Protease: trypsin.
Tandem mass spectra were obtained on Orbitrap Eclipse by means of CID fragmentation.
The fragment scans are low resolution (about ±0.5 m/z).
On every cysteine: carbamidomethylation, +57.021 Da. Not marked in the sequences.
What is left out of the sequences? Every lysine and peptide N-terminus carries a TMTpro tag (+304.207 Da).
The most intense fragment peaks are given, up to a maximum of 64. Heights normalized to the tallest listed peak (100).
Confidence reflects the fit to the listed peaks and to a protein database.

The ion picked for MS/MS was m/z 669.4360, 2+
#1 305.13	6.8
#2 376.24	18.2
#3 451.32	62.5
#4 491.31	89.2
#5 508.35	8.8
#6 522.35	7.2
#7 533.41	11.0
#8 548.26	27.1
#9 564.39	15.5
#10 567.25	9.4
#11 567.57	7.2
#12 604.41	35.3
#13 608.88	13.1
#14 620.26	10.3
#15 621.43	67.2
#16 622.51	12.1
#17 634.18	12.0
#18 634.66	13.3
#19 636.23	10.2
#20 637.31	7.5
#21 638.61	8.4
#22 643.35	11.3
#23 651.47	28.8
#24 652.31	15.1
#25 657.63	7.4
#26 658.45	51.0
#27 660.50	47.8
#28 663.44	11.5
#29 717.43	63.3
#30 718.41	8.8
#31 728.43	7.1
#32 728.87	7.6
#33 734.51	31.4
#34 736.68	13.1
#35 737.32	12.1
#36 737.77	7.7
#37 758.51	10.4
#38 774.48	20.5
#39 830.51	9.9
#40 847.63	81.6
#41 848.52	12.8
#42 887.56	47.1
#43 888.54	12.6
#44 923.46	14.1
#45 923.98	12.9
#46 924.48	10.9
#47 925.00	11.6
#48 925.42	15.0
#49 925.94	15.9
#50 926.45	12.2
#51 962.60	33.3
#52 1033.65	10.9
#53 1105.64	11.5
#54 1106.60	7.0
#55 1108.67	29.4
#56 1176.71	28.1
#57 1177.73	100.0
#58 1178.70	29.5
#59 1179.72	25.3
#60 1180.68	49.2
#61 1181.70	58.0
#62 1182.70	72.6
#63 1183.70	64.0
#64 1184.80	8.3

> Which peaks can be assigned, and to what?
m/z 451.32: y1
m/z 564.39: y2
m/z 621.43: y3
m/z 734.51: y4
m/z 847.63: y5
m/z 962.60: y6
m/z 376.24: b1
m/z 491.31: b2
m/z 604.41: b3
m/z 717.43: b4
m/z 774.48: b5
m/z 887.56: b6
m/z 660.50: precursor-18^2
m/z 622.51: y3 iso1
m/z 718.41: b4 iso1
m/z 848.52: y5 iso1
m/z 888.54: b6 iso1

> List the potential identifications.
ADLLGLK
Match probability: 99%

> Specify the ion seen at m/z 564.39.
m/z: 564.39 | Ion: y2 | Description: the last 2 residues (LK), charge 1+

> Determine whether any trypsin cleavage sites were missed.
None present.

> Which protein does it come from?
Protein-export membrane protein SecD (KY5_0190c, A0A291Q132), residues 5 to 11.